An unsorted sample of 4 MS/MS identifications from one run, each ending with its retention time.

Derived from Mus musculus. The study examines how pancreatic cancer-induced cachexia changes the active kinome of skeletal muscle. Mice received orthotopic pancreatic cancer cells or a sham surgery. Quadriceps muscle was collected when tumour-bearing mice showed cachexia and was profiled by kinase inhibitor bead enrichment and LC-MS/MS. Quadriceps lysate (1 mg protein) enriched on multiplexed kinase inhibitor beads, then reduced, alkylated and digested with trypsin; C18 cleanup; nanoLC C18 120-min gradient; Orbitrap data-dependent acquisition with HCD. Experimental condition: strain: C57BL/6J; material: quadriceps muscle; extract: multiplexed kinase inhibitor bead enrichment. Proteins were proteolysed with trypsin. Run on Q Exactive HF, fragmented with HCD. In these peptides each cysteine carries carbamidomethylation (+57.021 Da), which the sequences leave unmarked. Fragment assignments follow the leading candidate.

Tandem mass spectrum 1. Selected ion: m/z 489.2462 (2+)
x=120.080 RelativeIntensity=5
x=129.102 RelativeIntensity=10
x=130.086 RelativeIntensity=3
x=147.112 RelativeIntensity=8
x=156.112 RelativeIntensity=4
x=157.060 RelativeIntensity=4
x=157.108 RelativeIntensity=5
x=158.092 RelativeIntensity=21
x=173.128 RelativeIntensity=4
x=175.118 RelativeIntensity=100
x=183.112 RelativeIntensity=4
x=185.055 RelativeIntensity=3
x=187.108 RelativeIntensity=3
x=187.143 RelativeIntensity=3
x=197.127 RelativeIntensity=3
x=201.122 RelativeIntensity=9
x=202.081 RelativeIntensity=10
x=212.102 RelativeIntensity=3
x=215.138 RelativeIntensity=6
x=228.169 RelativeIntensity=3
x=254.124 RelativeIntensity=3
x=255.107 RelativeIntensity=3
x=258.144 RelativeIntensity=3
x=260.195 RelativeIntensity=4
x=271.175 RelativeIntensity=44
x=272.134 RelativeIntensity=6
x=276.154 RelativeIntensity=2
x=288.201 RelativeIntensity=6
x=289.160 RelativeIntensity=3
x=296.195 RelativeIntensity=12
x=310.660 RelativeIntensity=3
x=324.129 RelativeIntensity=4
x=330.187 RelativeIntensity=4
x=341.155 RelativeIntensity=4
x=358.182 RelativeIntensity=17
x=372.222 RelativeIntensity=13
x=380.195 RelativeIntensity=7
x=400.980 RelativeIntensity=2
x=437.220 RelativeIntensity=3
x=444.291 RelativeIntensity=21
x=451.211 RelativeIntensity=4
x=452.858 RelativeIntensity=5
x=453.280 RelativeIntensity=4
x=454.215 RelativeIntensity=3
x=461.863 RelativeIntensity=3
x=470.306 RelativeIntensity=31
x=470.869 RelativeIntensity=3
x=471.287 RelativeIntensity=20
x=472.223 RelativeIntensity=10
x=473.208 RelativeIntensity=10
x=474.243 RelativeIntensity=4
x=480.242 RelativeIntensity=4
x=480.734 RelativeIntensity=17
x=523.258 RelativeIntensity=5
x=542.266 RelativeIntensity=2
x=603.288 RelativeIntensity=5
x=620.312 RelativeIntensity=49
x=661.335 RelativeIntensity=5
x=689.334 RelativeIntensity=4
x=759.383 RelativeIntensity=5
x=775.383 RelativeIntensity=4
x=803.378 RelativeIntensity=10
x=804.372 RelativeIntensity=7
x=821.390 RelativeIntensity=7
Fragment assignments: 175.118 is y1 +R, 289.160 is y2 +N, 523.258 is y4 +SF, 620.312 is y5 +P, 310.660 is y5^2, 202.081 is b2 +SN, 358.182 is b3 +R, 542.266 is b5 +PS, 689.334 is b6 +F, 803.378 is b7 +N, 157.108 is y1-18, 158.092 is y1-17, 272.134 is y2-17, 603.288 is y5-17, 759.383 is y6-17, 380.195 is y6-17^2, 185.055 is b2-17, 341.155 is b3-17, 437.220 is b4-18, 330.187 is a3, 661.335 is a6, 775.383 is a7, 480.242 is precursor-18^2, 480.734 is precursor-17^2, 120.080 is F immonium
First choice: SNRPSFNR - almost certain
Recorded at 10.0 min

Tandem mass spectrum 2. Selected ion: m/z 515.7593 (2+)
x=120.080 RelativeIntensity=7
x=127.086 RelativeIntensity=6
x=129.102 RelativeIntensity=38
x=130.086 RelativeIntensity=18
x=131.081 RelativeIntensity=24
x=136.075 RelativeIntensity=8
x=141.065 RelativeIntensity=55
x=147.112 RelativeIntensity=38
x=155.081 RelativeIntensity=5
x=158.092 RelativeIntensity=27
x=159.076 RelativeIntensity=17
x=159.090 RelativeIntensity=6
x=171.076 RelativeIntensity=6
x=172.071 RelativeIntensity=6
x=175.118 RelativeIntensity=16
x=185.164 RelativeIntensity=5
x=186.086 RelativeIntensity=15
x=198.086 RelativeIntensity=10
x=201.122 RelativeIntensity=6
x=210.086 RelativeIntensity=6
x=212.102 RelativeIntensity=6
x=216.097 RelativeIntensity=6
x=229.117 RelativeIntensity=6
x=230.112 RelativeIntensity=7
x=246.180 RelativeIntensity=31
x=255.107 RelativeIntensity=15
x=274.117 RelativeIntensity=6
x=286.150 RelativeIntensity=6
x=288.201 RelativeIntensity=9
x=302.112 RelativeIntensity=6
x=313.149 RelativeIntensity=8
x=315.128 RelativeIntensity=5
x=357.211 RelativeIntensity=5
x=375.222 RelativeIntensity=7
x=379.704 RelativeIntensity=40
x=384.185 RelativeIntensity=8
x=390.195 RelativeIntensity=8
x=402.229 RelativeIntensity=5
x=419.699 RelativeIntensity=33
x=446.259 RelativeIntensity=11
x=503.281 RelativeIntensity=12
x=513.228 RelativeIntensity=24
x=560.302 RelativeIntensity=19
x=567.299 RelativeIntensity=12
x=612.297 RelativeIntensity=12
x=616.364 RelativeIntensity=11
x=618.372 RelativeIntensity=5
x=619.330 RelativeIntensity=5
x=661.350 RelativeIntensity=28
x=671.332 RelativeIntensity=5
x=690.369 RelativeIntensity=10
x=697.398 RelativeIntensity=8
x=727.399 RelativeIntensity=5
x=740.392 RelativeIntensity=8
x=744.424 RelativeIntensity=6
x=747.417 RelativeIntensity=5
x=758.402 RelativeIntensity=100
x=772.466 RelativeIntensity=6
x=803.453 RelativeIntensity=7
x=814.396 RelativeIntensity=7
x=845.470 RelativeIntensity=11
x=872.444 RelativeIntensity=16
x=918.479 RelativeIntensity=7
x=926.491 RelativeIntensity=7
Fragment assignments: 147.112 is y1 +K, 246.180 is y2 +V, 375.222 is y3 +E, 446.259 is y4 +A, 560.302 is y5 +N, 661.350 is y6 +T, 758.402 is y7 +P, 379.704 is y7^2, 872.444 is y8 +N, 159.076 is b2 +GT, 129.102 is y1-18, 130.086 is y1-17, 357.211 is y3-18, 740.392 is y7-18, 141.065 is b2-18, 255.107 is b3-18, 131.081 is a2, 158.092 is int. NA-28, 186.086 is int. NA, 198.086 is int. TN-18, 201.122 is int. EV-28, 212.102 is int. NP, 216.097 is int. TN, 229.117 is int. EV, 313.149 is int. TNP, 315.128 is int. NAE, 384.185 is int. PTNA, 513.228 is int. PTNAE, 612.297 is int. PTNAEV
First choice: GTNPTNAEVK - almost certain
Recorded at 29.0 min

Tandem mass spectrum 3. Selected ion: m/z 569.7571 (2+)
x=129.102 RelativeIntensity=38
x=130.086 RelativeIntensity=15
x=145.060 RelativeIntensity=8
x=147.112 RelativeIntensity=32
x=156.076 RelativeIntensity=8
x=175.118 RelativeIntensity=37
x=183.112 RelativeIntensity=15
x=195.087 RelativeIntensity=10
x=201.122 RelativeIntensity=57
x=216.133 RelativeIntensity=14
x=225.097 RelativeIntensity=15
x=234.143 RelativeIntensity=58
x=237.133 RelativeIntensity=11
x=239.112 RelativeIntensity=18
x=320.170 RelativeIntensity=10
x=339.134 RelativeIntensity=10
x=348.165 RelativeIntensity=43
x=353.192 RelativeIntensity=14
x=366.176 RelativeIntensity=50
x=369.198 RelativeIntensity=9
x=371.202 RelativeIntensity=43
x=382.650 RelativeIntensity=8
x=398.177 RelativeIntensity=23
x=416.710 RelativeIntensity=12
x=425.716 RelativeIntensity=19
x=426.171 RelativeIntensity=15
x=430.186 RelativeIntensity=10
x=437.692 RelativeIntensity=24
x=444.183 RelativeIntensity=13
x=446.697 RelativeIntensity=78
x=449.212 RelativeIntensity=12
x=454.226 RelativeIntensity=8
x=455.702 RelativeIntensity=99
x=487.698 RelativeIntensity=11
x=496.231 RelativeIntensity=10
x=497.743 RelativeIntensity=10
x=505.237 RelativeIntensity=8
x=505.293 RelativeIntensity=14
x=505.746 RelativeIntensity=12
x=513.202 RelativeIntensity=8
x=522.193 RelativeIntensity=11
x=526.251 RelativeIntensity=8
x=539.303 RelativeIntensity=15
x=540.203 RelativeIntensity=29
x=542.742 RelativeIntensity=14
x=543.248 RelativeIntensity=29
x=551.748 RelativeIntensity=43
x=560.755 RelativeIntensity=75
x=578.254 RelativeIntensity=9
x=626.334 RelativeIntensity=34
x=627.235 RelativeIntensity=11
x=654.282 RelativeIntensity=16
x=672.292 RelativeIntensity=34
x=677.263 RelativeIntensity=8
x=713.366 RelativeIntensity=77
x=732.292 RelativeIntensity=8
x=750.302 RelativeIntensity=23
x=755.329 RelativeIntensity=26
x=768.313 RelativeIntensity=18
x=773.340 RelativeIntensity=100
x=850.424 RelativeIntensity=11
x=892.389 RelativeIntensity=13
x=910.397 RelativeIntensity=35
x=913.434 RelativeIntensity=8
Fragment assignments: 147.112 is y1 +K, 234.143 is y2 +S, 371.202 is y3 +H, 543.248 is y5 +GD, 672.292 is y6 +E, 773.340 is y7 +T, 910.397 is y8 +H, 455.702 is y8^2, 505.237 is y9^2 +V, 366.176 is b3 +EVH, 768.313 is b7, 129.102 is y1-18, 130.086 is y1-17, 216.133 is y2-18, 353.192 is y3-18, 654.282 is y6-18, 755.329 is y7-18, 892.389 is y8-18, 446.697 is y8-18^2, 496.231 is y9-18^2, 348.165 is b3-18, 449.212 is b4-18, 578.254 is b5-18, 750.302 is b7-18, 444.183 is b8-18^2, 487.698 is b9-18^2, 201.122 is a2, 560.755 is precursor-18^2, 225.097 is int. HS, 237.133 is int. VH, 239.112 is int. HT
First choice: EVHTEGDHSK - almost certain
Recorded at 11.0 min

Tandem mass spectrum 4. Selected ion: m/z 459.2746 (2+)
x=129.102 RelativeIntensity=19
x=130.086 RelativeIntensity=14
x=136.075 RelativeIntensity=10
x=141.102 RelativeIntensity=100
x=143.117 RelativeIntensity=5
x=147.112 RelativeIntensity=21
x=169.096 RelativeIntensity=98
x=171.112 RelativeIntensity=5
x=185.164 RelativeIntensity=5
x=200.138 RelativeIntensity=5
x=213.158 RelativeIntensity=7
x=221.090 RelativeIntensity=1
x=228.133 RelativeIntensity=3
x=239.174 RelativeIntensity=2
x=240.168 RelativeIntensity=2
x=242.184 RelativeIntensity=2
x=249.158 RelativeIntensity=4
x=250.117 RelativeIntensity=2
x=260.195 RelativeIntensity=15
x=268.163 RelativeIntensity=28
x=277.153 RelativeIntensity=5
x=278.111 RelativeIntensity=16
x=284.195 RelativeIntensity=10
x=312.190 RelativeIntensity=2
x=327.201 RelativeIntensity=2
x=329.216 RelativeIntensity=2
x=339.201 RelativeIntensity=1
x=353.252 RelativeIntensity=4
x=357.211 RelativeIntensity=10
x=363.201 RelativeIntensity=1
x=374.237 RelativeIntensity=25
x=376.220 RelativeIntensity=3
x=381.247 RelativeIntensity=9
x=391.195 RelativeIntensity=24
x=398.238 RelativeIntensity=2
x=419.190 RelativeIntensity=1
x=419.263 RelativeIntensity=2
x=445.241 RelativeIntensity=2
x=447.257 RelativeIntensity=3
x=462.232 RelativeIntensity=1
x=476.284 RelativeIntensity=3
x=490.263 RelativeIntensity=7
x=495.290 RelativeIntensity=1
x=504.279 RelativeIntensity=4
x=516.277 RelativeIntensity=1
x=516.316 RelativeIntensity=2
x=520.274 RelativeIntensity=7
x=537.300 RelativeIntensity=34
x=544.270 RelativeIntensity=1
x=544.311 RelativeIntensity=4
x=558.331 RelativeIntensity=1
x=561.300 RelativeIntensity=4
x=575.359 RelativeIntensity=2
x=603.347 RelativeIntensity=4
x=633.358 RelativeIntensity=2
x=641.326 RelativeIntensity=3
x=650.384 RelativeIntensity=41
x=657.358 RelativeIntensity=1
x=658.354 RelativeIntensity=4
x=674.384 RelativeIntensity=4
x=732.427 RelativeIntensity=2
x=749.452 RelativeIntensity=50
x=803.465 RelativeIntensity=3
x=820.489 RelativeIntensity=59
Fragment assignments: 147.112 is y1 +K, 260.195 is y2 +L, 374.237 is y3 +N, 537.300 is y4 +Y, 650.384 is y5 +L, 749.452 is y6 +V, 820.489 is y7 +A, 169.096 is b2 +PA, 268.163 is b3 +V, 381.247 is b4 +L, 544.311 is b5 +Y, 658.354 is b6 +N, 129.102 is y1-18, 130.086 is y1-17, 242.184 is y2-18, 357.211 is y3-17, 520.274 is y4-17, 633.358 is y5-17, 732.427 is y6-17, 803.465 is y7-17, 641.326 is b6-17, 141.102 is a2, 240.168 is a3, 353.252 is a4, 516.316 is a5, 143.117 is int. AV-28, 171.112 is int. AV, 185.164 is int. VL-28, 200.138 is int. NL-28, 213.158 is int. VL, 228.133 is int. NL, 249.158 is int. LY-28, 250.117 is int. YN-28, 277.153 is int. LY, 278.111 is int. YN, 284.195 is int. AVL, 376.220 is int. VLY, 391.195 is int. LYN, 447.257 is int. AVLY, 490.263 is int. VLYN, 504.279 is int. LYNL, 136.075 is Y immonium
First choice: PAVLYNLK - almost certain
Recorded at 86.1 min